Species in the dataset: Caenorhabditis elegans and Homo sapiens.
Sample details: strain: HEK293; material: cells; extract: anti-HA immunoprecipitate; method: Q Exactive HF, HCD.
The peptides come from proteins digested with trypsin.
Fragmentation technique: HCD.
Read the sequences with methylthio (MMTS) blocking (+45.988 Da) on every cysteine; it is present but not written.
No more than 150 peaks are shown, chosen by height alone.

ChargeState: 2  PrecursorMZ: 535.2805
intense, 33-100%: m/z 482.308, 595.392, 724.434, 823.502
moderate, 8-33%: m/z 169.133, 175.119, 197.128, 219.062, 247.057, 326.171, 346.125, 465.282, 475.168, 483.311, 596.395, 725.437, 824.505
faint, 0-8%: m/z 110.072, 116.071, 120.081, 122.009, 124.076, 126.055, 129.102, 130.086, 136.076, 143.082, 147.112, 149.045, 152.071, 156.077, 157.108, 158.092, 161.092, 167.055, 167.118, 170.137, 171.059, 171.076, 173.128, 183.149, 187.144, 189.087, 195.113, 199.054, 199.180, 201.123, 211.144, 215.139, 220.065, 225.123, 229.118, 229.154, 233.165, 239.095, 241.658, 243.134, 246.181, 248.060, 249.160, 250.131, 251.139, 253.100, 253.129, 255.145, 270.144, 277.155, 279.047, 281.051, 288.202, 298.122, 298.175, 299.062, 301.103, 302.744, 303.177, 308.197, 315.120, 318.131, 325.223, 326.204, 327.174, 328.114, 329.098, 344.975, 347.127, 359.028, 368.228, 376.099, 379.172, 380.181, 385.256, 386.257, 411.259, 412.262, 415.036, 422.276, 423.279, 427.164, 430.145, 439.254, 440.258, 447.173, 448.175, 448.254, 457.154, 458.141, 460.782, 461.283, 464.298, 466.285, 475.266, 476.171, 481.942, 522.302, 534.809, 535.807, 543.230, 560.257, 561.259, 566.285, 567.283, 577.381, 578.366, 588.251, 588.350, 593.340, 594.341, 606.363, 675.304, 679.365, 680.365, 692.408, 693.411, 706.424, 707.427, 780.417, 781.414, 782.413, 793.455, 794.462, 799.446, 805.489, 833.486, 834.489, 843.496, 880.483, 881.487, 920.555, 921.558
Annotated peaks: 122.009 (a1), 157.108 (y1-18), 158.092 (y1-17), 167.118 (int(PP-28)), 169.133 (int(PV-28)), 170.137 (int(PV-28) isotope), 175.119 (y1), 183.149 (int(IP-28)), 195.113 (int(PP)), 197.128 (int(PV)), 201.123 (int(VE-28)), 211.144 (int(IP)), 215.139 (int(EI-28)), 219.062 (a2), 220.065 (a2 isotope), 225.123 (int(EI-18)), 229.118 (int(VE)), 241.658 (y4^2+), 243.134 (int(EI)), 247.057 (b2), 248.060 (b2 isotope), 288.202 (y2), 308.197 (int(IPP)), 318.131 (a3), 326.171 (int(PVE)), 327.174 (int(PVE) isotope), 328.114 (b3-18), 346.125 (b3), 347.127 (b3 isotope), 368.228 (y3-17), 385.256 (y3), 386.257 (y3 isotope), 439.254 (int(PVEI)), 440.258 (int(PVEI) isotope), 447.173 (a4), 448.175 (a4 isotope), 457.154 (b4-18), 460.782 (y8^2+), 461.283 (y8^2+ isotope), 464.298 (y4-18), 465.282 (y4-17), 466.285 (y4-17 isotope), 475.168 (b4), 476.171 (b4 isotope), 482.308 (y4), 483.311 (y4 isotope), 560.257 (a5), 561.259 (a5 isotope), 578.366 (y5-17), 588.251 (b5), 595.392 (y5), 596.395 (y5 isotope), 706.424 (y6-18), 707.427 (y6-18 isotope), 724.434 (y6), 725.437 (y6 isotope), 805.489 (y7-18), 823.502 (y7), 824.505 (y7 isotope), 920.555 (y8), 921.558 (y8 isotope)
Assignment: CPVEIPPIR (near certain)
Cleavages seen: 8 of 8
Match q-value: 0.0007
Protein: Keratinocyte proline-rich protein (KPRP, Q5T749)
Position in protein: 343-351
Order not shown by the fragments: none